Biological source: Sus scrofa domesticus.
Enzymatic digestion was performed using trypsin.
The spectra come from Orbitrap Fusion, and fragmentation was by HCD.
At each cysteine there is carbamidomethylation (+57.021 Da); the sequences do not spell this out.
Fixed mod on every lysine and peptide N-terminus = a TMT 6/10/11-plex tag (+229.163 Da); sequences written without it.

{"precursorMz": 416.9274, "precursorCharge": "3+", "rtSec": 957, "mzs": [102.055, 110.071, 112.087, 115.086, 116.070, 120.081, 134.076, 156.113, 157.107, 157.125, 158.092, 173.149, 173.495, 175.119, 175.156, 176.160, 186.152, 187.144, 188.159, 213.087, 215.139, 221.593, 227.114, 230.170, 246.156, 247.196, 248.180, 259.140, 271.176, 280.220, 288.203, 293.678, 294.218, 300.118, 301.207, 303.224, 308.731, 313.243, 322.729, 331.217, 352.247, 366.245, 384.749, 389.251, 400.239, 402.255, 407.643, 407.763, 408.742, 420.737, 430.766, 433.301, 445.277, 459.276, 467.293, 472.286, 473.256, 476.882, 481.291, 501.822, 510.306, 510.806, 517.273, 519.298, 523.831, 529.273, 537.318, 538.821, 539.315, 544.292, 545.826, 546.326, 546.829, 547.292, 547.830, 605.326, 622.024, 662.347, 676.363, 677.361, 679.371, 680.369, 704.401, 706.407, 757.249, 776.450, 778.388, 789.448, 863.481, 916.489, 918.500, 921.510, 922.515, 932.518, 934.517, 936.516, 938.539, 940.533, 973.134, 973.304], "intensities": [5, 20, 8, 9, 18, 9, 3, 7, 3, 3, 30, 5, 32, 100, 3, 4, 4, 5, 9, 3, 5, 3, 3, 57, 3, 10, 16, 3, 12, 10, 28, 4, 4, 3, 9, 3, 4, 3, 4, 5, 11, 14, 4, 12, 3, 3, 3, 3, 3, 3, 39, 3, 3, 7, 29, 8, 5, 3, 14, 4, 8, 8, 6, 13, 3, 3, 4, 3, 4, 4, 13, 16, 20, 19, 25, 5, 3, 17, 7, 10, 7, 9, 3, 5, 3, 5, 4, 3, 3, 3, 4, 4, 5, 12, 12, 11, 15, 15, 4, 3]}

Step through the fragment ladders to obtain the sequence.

At charge 3+, a precursor m/z of 416.9274 gives a neutral mass of 1247.760 Da.

y ions in order from the C-terminus, measured from water plus a proton (19.018):
y1 175.119: +156.101 = R
y2 288.203: +113.084 = L/I
y3 389.251: +101.048 = T
y5 605.326: +216.075 = tentatively D + T, or E + S, order unknown
y6 662.347: +57.021 = G
End of the y ladder to MH+: 586.42 = K(+229.16) with the terminal +229.16

Sequence with mass gaps: KG{216.075}TLR. Leu and Ile weigh the same, so both are written L.

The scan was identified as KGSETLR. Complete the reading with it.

The gap of 216.075 is SE, calculated 216.075.
Peptide mass: 1247.760 Da (calculated).

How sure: 0.99
Interpreted peaks: 102.055: imm(E) | 112.087: imm(R-NH3) | 157.107: y1-H2O | 158.092: y1-NH3 | 175.119: y1 | 230.170: intact tag | 271.176: y2-NH3 | 288.203: y2 | 294.218: b1^2 | 322.729: b2^2 | 366.245: b3^2 | 389.251: y3 | 430.766: b4^2 | 472.286: b5-H2O^2 | 481.291: b5^2 | 605.326: y5 | 662.347: y6